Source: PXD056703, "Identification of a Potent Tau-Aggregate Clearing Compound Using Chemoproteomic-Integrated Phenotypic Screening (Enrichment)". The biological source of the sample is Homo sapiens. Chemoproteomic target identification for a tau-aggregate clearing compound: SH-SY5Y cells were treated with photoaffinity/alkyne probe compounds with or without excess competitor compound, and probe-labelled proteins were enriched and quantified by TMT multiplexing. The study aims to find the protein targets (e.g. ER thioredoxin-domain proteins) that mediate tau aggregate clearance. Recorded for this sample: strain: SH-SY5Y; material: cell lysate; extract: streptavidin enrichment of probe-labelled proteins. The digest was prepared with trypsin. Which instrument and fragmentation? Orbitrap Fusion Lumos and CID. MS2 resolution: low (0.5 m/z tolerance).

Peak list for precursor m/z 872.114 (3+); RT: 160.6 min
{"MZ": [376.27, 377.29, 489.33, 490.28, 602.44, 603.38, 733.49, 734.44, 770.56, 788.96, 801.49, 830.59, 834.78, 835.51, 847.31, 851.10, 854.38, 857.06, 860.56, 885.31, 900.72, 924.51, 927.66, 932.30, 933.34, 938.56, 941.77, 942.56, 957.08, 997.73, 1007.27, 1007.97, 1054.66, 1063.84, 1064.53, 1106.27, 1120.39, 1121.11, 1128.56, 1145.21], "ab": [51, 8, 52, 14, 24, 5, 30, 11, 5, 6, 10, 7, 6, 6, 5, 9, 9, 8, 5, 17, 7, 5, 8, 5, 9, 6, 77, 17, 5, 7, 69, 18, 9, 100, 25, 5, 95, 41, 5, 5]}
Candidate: NHIC(+57.02)MTFELLSM(+15.99)NLYELIK(+229.16) (0.50) / NHIC(+57.02)M(+15.99)TFELLSMNLYELIK(+229.16) (0.40)
The peaks do not settle the modification site.
Source protein: Dual specificity tyrosine-phosphorylation-regulated kinase 2 (DYRK2, Q92630)
Position in protein: 295-313
Neutral mass: 2613.320 Da
Assignments for the leading candidate:
y1	376.27
y2	489.33
y3	602.44
b16^2	1007.27
b17^2	1063.84
b18^2	1120.39
b9-H2O	1128.56
b15-H2O^2	933.34
b17-H2O^2	1054.66
y1 13C	377.29
y2 13C	490.28
y3 13C	603.38